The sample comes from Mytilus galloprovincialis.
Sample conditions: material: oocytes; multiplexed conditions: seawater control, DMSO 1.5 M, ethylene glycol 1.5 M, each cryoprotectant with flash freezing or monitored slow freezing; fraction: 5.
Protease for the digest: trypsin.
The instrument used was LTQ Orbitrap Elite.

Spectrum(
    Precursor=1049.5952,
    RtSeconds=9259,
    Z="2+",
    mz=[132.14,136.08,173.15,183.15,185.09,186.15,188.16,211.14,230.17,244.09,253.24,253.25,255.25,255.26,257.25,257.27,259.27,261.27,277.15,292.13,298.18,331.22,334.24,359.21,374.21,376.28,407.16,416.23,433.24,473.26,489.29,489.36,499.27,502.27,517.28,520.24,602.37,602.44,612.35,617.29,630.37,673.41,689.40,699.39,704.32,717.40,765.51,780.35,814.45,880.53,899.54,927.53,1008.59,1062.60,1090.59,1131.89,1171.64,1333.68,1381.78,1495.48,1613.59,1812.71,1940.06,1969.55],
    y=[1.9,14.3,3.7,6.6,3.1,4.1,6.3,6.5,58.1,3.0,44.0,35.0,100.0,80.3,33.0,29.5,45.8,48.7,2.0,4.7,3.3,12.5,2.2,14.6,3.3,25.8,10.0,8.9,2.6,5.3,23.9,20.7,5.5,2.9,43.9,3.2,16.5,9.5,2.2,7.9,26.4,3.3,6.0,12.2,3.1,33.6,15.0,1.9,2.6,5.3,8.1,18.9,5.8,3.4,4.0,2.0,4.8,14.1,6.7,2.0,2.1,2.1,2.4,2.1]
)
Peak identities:
y1 +K[+229.1629] 376.28
y2 +L 489.36
y3 +L 602.44
y4 +Y 765.51
y5 +D 880.53
y6 +Q 1008.59
y7 +Y 1171.64
y9 +PL 1381.78
b1 +[+229.1629]-E 359.21
b2 +G 416.23
b3 +T 517.28
b4 +I 630.37
b5 +S 717.40
b6 +P 814.45
b7 +L 927.53
b8 +Y 1090.59
b10 +QD 1333.68
b3-H2O 499.27
b4-H2O 612.35
b5-H2O 699.39
a1 331.22
a3 489.29
a4 602.37
a5 689.40
a7 899.54
a8 1062.60
internal-ISP 298.18
internal-PLY 374.21
internal-YQD 407.16
internal-PLYQ 502.27
internal-LYQD 520.24
internal-PLYQD 617.29
internal-PLYQDY 780.35
Imm-Y 136.08
tag ion 230.17
Matches:
1. [+229.1629]-EGTISPLYQDYLLK[+229.1629]: 99%
Mods: a TMT 6/10/11-plex tag on the N-terminus and a TMT 6/10/11-plex tag on K14
Elemental formula: C92[13C]8H158N18[15N]2O28
Theoretical neutral mass: 2097.1764 Da
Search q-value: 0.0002
Neutral mass: 2097.176 Da
Residues the ladder does not order: none